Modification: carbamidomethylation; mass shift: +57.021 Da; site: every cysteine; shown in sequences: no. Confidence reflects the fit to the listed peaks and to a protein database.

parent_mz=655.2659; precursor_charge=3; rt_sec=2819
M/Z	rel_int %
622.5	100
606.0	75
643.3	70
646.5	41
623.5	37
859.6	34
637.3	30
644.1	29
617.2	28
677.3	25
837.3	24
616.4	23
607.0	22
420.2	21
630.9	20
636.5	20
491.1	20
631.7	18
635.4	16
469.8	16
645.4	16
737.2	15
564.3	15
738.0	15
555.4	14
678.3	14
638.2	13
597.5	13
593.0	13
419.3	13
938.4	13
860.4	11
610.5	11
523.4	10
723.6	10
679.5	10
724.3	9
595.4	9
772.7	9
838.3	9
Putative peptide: AKS[Phospho]PSSDSWTCADASTGR
Confidence in the match: weak
Could also be: AKSPS[Phospho]SDSWTCADASTGR (very weak); AKSPSS[Phospho]DSWTCADASTGR (very weak); AKSPSSDS[Phospho]WTCADASTGR (very weak)
The fragments leave the site open.
Protein match: ADP-ribosylation factor GTPase-activating protein 1 (Arfgap1, Q9EPJ9) | Location: 340-357 | Precursor neutral mass: 1962.776 Da
Annotated peaks, assuming the first: parent-H3PO4+++ (622.5) | y11++ or y6 (606.0) | y7 (677.3) | y8 (837.3) | y4 (420.2) | b12-H3PO4++ (630.9) | y5 (491.1) | b11-H2O++ (635.4) | y9++ (469.8) | b13++ (737.2) | b10++ (564.3) | b10-H2O++ (555.4) | y7 isotope (678.3) | y8++ (419.3) | y9 (938.4) | b11-H3PO4++ (595.4) | b14++ (772.7) | y8 isotope (838.3)

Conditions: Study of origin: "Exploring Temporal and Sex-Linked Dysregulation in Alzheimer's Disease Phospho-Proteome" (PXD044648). In terms of species, the sample is from Mus musculus. Hippocampus lysed in 2% SDS with protease/phosphatase inhibitors, FASP digestion with LysC/trypsin, C18 desalting, TiO2 phosphopeptide enrichment; 300 ng injected, randomized; NanoAcquity UPLC with Orbitrap Elite LC-MS/MS. The sample: material: hippocampus; time: 9 months of age; extract: TiO2-enriched phosphopeptides. Protease used: trypsin. Instrument: LTQ Orbitrap Elite; fragmentation: CID. Expect fragment mass errors of up to 0.5 m/z.